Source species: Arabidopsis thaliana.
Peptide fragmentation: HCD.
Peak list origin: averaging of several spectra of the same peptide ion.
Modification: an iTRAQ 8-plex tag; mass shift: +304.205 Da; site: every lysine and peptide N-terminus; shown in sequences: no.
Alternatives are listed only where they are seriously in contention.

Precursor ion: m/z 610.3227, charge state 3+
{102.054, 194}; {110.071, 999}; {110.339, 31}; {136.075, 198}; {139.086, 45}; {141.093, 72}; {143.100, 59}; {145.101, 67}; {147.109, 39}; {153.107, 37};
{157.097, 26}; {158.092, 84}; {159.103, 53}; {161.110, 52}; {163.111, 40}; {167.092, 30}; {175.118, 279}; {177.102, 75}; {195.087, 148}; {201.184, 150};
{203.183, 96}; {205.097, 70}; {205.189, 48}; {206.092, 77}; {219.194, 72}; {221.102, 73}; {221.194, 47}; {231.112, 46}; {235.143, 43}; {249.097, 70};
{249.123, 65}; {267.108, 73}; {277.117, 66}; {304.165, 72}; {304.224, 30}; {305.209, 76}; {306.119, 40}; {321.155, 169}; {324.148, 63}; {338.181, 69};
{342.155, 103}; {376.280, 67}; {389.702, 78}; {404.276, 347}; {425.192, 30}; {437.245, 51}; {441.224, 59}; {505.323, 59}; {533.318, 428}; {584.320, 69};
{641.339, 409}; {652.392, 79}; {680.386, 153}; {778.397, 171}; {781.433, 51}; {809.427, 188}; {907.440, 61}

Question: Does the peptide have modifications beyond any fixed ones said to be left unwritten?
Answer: None to report.

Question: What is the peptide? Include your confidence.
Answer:
* VEFELEHGFVYR (confidence 0.99)

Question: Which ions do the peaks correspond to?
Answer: E immonium (102.054) | H immonium (110.071) | Y immonium (136.075) | y1-NH3 (158.092) | int. HG-CO (167.092) | y1 (175.118) | int. GF-CO (177.102) | int. HG (195.087) | int. GF (205.097) | int. EH-H2O (249.097) | int. EF-CO (249.123) | int. EH (267.108) | int. EF (277.117) | int. GFV (304.165) | tag ion (305.209) | y2-NH3 (321.155) | y2 (338.181) | int. HGF (342.155) | a1 (376.280) | y6(2+) (389.702) | b1 (404.276) | y3 (437.245) | int. HGFV (441.224) | a2 (505.323) | b2 (533.318) | y4 (584.320) | y5 (641.339) | a3 (652.392) | b3 (680.386) | y6 (778.397) | a4 (781.433) | b4 (809.427) | y7 (907.440)

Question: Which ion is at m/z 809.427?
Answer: m/z 809.427 is identified as b4, representing the first 4 residues (VEFE), charge 1+.

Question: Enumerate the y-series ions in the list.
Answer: y1, y2, y3, y4, y5, y6 and y7.

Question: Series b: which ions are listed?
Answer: b1, b2, b3 and b4.

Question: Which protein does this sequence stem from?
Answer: Ribulose bisphosphate carboxylase small subunit 2B, chloroplastic (RBCS-2B, P10797), residues 97 to 108 (other genes whose proteins hold it: 3).